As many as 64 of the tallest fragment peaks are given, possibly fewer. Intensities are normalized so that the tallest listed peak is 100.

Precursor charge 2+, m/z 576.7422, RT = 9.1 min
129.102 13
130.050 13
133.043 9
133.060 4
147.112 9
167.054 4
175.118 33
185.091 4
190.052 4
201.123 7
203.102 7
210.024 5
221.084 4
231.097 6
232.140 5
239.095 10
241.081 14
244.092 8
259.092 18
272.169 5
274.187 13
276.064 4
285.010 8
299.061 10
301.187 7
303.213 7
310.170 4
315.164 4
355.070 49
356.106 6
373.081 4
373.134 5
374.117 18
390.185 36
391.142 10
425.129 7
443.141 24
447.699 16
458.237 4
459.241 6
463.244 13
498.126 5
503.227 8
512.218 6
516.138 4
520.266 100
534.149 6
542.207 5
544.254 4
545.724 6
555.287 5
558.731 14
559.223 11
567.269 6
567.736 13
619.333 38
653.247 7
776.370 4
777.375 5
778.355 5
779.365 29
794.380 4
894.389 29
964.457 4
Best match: [+27.9949]-TEDC[+57.0215]VGC[+57.0215]KR - 75%; else T[+27.9949]EDC[+57.0215]VGC[+57.0215]KR - 15%
Protein: Photosystem I iron-sulfur center (psaC, P62090) | Location: 45-53
Peak annotations for the first candidate: 130.05 -> b1, 133.04 -> imm(C(cam)), 175.12 -> y1, 231.10 -> a2, 241.08 -> b2-H2O, 259.09 -> b2, 276.06 -> int. DC[+57.0215], 303.21 -> y2, 310.17 -> y5(2+), 356.11 -> b3-H2O, 374.12 -> b3, 390.19 -> y6(2+), 447.70 -> y7(2+), 463.24 -> y3, 512.22 -> y8(2+), 516.14 -> b4-H2O, 520.27 -> y4, 534.15 -> b4, 567.74 -> prec-H2O(2+), 619.33 -> y5, 779.37 -> y6, 894.39 -> y7

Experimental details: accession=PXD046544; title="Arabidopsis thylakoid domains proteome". This sample is of Arabidopsis thaliana origin. Recorded for this sample: strain: Col-0; genotype: wild type; material: thylakoid grana fraction. Cleavage enzyme: trypsin. Mass spectrometer Q Exactive, fragmentation HCD.